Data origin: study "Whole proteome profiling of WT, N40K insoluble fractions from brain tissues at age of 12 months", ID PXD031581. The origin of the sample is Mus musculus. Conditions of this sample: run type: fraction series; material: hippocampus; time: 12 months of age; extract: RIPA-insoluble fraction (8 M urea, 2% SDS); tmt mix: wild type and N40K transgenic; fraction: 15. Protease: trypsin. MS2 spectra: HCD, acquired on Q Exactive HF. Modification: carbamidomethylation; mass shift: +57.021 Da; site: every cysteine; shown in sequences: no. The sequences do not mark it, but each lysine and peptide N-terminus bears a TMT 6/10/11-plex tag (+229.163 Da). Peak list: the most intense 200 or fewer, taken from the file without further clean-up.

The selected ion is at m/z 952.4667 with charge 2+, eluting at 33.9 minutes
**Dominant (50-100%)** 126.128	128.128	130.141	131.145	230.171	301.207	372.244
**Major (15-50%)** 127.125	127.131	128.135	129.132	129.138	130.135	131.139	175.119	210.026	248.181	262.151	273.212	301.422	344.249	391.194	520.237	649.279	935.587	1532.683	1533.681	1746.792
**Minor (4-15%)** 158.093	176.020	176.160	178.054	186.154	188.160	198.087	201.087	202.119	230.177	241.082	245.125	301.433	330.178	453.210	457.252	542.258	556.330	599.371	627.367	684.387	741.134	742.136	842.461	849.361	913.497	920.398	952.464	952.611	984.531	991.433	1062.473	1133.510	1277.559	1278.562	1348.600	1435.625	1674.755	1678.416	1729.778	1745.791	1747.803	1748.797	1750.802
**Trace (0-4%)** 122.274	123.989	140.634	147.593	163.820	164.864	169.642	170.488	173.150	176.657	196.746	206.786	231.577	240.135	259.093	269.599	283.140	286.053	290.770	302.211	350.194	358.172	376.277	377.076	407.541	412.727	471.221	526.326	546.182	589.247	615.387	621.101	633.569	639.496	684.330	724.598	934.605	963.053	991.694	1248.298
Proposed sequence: AAPSAGSAAAAAEEEESR
How sure: 0.99
Not ruled out: none
Precursor error: +3.5 ppm
Observed mass: 1902.919 Da
Fragment ions: y1 (175.119) | y2 (262.151) | y3 (391.194) | y4 (520.237) | y5 (649.279) | y7 (849.361) | y8 (920.398) | y9 (991.433) | y10 (1062.473) | y11 (1133.510) | y13 (1277.559) | y14 (1348.600) | y15 (1435.625) | y16 (1532.683) | b1 (301.207) | b2 (372.244) | b4 (556.330) | b5 (627.367) | b6 (684.387) | b8 (842.461) | b9 (913.497) | b10 (984.531) | y1-NH3 (158.093) | y2-NH3 (245.125) | a1 (273.212) | a2 (344.249) | a5 (599.371) | p(2+) (952.464) | AE internal (201.087) | EE-H2O internal (241.082) | EE internal (259.093) | PSAGSA internal (471.221) | tag ion (230.171) | reporter (126.128) | reporter (127.125) | reporter (127.131) | reporter (128.128) | reporter (128.135) | reporter (129.132) | reporter (129.138) | reporter (130.135) | reporter (130.141) | reporter (131.139) | reporter (131.145) | b1 13C (302.211) | y13 13C (1278.562) | y16 13C (1533.681)